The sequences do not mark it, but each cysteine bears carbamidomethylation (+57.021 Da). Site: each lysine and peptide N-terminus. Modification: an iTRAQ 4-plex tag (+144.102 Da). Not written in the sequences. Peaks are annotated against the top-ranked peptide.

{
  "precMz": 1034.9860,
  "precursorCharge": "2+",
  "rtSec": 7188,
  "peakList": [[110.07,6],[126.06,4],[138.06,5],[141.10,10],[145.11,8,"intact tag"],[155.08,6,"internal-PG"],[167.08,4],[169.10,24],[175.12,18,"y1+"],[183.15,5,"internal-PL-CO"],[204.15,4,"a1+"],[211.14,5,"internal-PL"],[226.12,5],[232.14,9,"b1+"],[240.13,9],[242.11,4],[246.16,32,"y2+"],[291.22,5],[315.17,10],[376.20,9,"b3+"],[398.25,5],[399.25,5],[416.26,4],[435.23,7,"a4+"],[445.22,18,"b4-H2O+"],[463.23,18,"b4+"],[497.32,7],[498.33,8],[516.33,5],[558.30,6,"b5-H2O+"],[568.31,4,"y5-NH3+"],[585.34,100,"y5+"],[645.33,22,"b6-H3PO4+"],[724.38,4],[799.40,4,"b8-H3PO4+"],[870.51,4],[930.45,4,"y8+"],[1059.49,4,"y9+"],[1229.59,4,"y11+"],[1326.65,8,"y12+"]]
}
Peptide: SSGSLS(ph)PGLETEDPLEAR
P(correct): 0.95
Modifications: phosphorylation on S6
Monoisotopic mass: 2067.9483 Da
Precursor error: +4.4 ppm
Cleavages seen: 10 of 17
Protein match: 182 kDa tankyrase-1-binding protein (Tnks1bp1, P58871)
Protein positions: 1370-1387
Taxon: Mus musculus

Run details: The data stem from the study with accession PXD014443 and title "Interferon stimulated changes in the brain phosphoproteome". This one is from Mus musculus. Digestion was done with trypsin. Spectrometer: Q Exactive.